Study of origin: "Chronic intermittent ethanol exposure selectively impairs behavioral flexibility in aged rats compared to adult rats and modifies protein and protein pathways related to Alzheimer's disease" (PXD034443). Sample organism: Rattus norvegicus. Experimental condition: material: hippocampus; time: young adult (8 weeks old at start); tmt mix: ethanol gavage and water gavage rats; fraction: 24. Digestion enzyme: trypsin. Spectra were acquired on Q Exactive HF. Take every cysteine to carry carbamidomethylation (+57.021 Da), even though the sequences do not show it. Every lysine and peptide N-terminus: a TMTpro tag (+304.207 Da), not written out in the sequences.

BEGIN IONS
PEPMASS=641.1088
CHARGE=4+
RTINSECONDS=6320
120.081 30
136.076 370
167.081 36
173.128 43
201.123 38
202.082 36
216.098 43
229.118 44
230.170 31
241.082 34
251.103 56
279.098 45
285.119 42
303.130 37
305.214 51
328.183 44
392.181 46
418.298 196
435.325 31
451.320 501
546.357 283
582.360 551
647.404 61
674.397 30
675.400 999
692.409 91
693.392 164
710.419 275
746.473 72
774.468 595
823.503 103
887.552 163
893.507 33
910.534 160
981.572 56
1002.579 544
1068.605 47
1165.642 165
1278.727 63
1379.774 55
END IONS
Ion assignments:
- y1, 451.32
- y2, 582.36
- y3, 710.42
- y4, 823.50
- y5, 910.53
- y6, 981.57
- y7, 1068.61
- b1, 418.30
- b2, 546.36
- b3, 675.40
- b4, 774.47
- b5, 887.55
- b6, 1002.58
- b7, 1165.64
- b8, 1278.73
- b9, 1379.77
- y3-H2O, 692.41
- y3-NH3, 693.39
- y5-NH3, 893.51
- a3, 647.40
- a4, 746.47
- internal SL-CO, 173.13
- internal SL, 201.12
- internal NS, 202.08
- internal TN, 216.10
- internal EV, 229.12
- internal DY-CO, 251.10
- internal DY, 279.10
- internal TNS-H2O, 285.12
- internal TNS, 303.13
- internal LDY, 392.18
- imm. Y, 136.08
- tag ion, 305.21
Peptide: LQEVLDYLTNSASLQMK 99%
Molecular formula: C101[13C]14H191N23[15N]4O35S
Share of listed intensity explained: 96%
Protein: NEDD8-activating enzyme E1 catalytic subunit (Uba3, Q99MI7)
Organism: Rattus norvegicus
Order taken from the database: none